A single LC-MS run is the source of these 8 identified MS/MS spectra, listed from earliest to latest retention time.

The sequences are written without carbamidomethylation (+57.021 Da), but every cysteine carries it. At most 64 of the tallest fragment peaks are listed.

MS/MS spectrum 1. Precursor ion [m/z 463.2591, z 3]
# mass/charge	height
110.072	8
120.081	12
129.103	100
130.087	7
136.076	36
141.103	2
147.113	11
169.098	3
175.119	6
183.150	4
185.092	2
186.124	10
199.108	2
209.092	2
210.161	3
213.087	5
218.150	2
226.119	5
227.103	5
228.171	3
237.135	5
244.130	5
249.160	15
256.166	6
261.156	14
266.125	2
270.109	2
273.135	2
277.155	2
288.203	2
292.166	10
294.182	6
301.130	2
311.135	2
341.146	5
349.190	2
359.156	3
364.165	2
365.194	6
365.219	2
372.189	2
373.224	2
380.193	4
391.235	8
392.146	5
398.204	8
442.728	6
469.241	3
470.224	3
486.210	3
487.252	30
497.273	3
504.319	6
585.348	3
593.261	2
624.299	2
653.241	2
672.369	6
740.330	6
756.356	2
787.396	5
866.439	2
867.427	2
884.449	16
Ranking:
1. LYKVPDGKPENK, almost certain
PTMs: none
From protein: Inorganic pyrophosphatase 2, mitochondrial (Ppa2, Q91VM9)
Protein positions: 235-246
Order taken from the database: L1-Y2, K3-V4, G7-K8, P9-E10
Peak labels:
147.113	y(1)
261.156	y(2)
487.252	y(4)
244.130	y(4)++
672.369	y(6)
787.396	y(7)
884.449	y(8)
442.728	y(8)++
277.155	b(2)
504.319	b(4)
129.103	y(1)-H2O
130.087	y(1)-NH3
372.189	y(3)-H2O
469.241	y(4)-H2O
470.224	y(4)-NH3
866.439	y(8)-H2O
867.427	y(8)-NH3
249.160	a(2)
270.109	internal PDG
341.146	internal PEN
391.235	internal YKV
398.204	internal PDGK
624.299	internal PDGKPE
136.076	imm(Y)

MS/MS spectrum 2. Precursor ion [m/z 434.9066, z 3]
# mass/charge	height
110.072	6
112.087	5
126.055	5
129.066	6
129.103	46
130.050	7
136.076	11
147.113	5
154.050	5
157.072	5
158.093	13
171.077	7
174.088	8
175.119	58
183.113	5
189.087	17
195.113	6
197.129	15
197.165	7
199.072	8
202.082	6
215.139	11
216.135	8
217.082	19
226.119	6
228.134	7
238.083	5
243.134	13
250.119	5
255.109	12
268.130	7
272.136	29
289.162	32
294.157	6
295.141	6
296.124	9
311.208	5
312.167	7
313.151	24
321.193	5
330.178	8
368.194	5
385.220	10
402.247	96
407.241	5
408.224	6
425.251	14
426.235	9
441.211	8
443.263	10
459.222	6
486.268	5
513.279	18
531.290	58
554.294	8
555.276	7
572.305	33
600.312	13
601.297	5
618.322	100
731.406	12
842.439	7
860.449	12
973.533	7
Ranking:
1. NSKIEISELNR, almost certain
PTMs: none
From protein: Keratin, type II cytoskeletal 1 (KRT1, P04264)
Protein positions: 393-403
Order taken from the database: N1-S2
Peak labels:
175.119	y(1)
289.162	y(2)
402.247	y(3)
531.290	y(4)
618.322	y(5)
731.406	y(6)
860.449	y(7)
973.533	y(8)
202.082	b(2)
330.178	b(3)
443.263	b(4)
572.305	b(5)
158.093	y(1)-NH3
272.136	y(2)-NH3
385.220	y(3)-NH3
513.279	y(4)-H2O
600.312	y(5)-H2O
601.297	y(5)-NH3
842.439	y(7)-H2O
312.167	b(3)-H2O
313.151	b(3)-NH3
425.251	b(4)-H2O
426.235	b(4)-NH3
554.294	b(5)-H2O
555.276	b(5)-NH3
174.088	a(2)
189.087	internal SE-CO
199.072	internal SE-H2O
215.139	internal IE-CO
216.135	internal SK
217.082	internal SE
228.134	internal LN
243.134	internal IE
112.087	imm(R-NH3)

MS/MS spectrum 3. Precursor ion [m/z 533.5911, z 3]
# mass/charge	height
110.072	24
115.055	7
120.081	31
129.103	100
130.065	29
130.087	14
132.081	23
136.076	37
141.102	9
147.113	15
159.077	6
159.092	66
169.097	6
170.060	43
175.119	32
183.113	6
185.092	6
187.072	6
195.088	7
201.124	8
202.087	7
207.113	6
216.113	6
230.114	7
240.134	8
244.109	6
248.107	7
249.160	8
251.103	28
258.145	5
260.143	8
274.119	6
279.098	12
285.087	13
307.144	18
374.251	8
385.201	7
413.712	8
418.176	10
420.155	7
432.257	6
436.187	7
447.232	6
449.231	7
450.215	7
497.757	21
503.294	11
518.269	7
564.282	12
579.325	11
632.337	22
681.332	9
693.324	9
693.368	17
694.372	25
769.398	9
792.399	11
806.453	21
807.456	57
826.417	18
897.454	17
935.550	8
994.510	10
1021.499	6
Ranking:
1. WDYLTQVEKECK, almost certain
PTMs: only the fixed ones
From protein: Calcyclin-binding protein (Cacybp, Q9CXW3)
Protein positions: 164-175
Order taken from the database: W1-L4, T5-Q6
Peak labels:
147.113	y(1)
307.144	y(2)
436.187	y(3)
564.282	y(4)
693.324	y(5)
792.399	y(6)
1021.499	y(8)
129.103	y(1)-H2O
130.087	y(1)-NH3
418.176	y(3)-H2O
274.119	a(2)
136.076	imm(Y)
159.092	imm(W)

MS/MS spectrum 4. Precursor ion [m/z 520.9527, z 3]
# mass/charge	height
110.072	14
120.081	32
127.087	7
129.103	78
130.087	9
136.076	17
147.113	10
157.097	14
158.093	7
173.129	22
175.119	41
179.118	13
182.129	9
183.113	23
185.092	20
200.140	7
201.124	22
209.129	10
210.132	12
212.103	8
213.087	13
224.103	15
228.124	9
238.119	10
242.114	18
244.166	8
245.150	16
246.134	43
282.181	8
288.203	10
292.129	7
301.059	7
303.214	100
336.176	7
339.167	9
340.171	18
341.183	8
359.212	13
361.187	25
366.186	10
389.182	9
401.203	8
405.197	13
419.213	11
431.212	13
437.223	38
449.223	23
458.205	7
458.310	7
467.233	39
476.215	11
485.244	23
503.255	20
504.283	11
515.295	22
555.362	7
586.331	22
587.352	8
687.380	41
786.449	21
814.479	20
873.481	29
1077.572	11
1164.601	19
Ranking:
1. LSVPSGFSVTAPDKR, almost certain
PTMs: none
From protein: Anion exchange protein 2 (Slc4a2, P13808)
Protein positions: 958-972
Order taken from the database: L1-S2, V3-P4, G6-F7, P12-D13
Peak labels:
175.119	y(1)
303.214	y(2)
515.295	y(4)
586.331	y(5)
687.380	y(6)
786.449	y(7)
873.481	y(8)
1077.572	y(10)
1164.601	y(11)
201.124	b(2)
158.093	y(1)-NH3
183.113	b(2)-H2O
282.181	b(3)-H2O
173.129	a(2)
224.103	internal PSG-H2O
242.114	internal PSG
292.129	internal SGF
341.183	internal PDK
389.182	internal PSGF
476.215	internal PSGFS
120.081	imm(F)

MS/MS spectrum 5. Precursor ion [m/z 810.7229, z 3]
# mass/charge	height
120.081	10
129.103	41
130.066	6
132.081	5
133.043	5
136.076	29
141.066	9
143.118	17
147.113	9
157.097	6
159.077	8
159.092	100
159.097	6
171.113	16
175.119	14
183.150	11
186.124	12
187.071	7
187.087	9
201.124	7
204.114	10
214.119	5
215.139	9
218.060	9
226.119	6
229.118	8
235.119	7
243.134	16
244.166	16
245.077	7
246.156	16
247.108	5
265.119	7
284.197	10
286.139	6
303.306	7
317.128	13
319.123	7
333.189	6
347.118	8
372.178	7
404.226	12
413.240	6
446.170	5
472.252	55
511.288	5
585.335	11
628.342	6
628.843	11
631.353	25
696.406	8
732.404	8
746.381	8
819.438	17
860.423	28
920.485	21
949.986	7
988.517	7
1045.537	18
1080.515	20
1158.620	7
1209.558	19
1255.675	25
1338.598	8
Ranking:
1. GEWCGVELDEPLGKNDGAVAGTR, almost certain
PTMs: only the fixed ones
Order taken from the database: G1-E2, W3-E10, G17-V19, G21-T22
Peak labels:
175.119	y(1)
333.189	y(3)
404.226	y(4)
631.353	y(7)
746.381	y(8)
860.423	y(9)
988.517	y(10)
1045.537	y(11)
1158.620	y(12)
1255.675	y(13)
628.342	y(13)++
187.071	b(2)
159.077	a(2)
286.139	internal GVE
317.128	internal CGV
446.170	internal CGVE
133.043	imm(C(cam))
159.092	imm(W)
Probably mixed in: AVLEECTSFIPEAR/2 at m/z 811.40, with b(2) 171.113, y(2) 246.156, b(3) 284.197, b(4) 413.240, y(4) 472.252, y(5) 585.335, y(6) 732.404, y(7) 819.438, y(8) 920.485, y(9) 1080.515, y(10) 1209.558, y(11) 1338.598

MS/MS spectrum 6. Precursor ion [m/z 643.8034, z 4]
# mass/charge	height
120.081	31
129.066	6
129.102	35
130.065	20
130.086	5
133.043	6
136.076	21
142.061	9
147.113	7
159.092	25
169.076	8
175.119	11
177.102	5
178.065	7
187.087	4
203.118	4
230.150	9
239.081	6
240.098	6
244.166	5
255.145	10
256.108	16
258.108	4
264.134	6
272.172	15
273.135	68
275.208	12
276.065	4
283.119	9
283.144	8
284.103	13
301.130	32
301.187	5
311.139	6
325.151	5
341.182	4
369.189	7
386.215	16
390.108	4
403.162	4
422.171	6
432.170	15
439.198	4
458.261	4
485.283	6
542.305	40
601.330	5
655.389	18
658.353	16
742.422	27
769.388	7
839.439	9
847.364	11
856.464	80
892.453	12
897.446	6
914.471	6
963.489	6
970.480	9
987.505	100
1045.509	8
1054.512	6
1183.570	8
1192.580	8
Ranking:
1. TKIDCDNLEQYFMQQGGGPDKK, highly likely
PTMs: only the fixed ones
From protein: ATP-dependent RNA helicase DDX1 (Ddx1, Q91VR5)
Protein positions: 515-536
Order taken from the database: T1-K2, I3-D4, C5-N7, L8-Y11, G17-D20
Peak labels:
147.113	y(1)
275.208	y(2)
601.330	y(6)
658.353	y(7)
914.471	y(9)
1045.509	y(10)
1192.580	y(11)
230.150	b(2)
458.261	b(4)
847.364	b(7)
129.102	y(1)-H2O
130.086	y(1)-NH3
769.388	y(8)-NH3
897.446	y(9)-NH3
120.081	imm(F)
133.043	imm(C(cam))
136.076	imm(Y)

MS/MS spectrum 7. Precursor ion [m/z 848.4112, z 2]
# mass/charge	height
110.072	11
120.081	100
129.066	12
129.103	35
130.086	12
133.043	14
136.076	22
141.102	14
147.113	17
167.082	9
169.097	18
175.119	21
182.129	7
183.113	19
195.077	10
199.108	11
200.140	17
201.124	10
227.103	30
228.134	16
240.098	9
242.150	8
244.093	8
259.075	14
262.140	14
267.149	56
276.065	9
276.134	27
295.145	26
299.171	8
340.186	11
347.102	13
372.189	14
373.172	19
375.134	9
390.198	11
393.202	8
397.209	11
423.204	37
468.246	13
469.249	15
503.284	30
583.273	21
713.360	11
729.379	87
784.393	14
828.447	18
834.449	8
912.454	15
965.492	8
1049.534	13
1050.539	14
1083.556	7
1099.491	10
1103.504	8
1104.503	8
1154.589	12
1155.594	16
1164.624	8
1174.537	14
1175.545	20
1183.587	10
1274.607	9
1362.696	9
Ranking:
1. FFQVACDVPELQDK, almost certain
PTMs: only the fixed ones
From protein: Ras GTPase-activating-like protein IQGAP1 (Iqgap1, Q9JKF1)
Protein positions: 1265-1278
Order taken from the database: C6-D7, P9-E10
Peak labels:
147.113	y(1)
262.140	y(2)
390.198	y(3)
503.284	y(4)
729.379	y(6)
828.447	y(7)
1103.504	y(9)
1174.537	y(10)
295.145	b(2)
423.204	b(3)
129.103	y(1)-H2O
130.086	y(1)-NH3
372.189	y(3)-H2O
373.172	y(3)-NH3
267.149	a(2)
199.108	internal PE-CO
200.140	internal QV-CO
227.103	internal PE
228.134	internal QV
242.150	internal LQ
244.093	internal QD
276.065	internal CD
276.134	internal FQ
299.171	internal QVA
340.186	internal PEL
347.102	internal ACD
375.134	internal CDV
468.246	internal PELQ
583.273	internal PELQD
120.081	imm(F)
133.043	imm(C(cam))
1104.503	y(9) 13C
1175.545	y(10) 13C

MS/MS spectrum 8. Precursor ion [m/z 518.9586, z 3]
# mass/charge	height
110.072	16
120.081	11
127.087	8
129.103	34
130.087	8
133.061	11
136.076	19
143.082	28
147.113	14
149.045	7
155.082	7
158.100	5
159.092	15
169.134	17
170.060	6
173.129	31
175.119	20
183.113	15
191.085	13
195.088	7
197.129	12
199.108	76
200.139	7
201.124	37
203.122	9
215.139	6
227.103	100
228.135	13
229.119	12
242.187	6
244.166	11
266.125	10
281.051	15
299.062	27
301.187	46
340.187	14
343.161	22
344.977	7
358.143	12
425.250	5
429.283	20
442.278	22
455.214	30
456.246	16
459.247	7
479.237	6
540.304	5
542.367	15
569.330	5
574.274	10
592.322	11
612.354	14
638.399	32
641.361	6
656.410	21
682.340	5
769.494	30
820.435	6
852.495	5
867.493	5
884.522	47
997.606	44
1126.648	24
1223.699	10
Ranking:
1. ISMPEIDLNLKGPK, almost certain
PTMs: none
From protein: AHNAK nucleoprotein (Ahnak, E9Q616)
Protein positions: 4035-4048
Order taken from the database: I1-S2
Peak labels:
147.113	y(1)
244.166	y(2)
301.187	y(3)
429.283	y(4)
542.367	y(5)
656.410	y(6)
769.494	y(7)
884.522	y(8)
997.606	y(9)
1126.648	y(10)
1223.699	y(11)
612.354	y(11)++
201.124	b(2)
129.103	y(1)-H2O
130.087	y(1)-NH3
867.493	y(8)-NH3
183.113	b(2)-H2O
173.129	a(2)
340.187	internal PEI
343.161	internal DLN
358.143	internal MPE
455.214	internal PEID
456.246	internal IDLN
682.340	internal PEIDLN

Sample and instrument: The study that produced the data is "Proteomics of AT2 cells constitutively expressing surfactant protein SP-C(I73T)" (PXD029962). Organism of origin: Mus musculus. Sample conditions: strain: C57BL/6J; material: isolated lung alveolar type 2 cells; genotype: Sftpc I73T knock-in with Emc3 deletion in AT2 cells (I73T/CreERT;Emc3 flox/flox). Proteins were subjected to digestion with trypsin. Instrument: Q Exactive HF, HCD.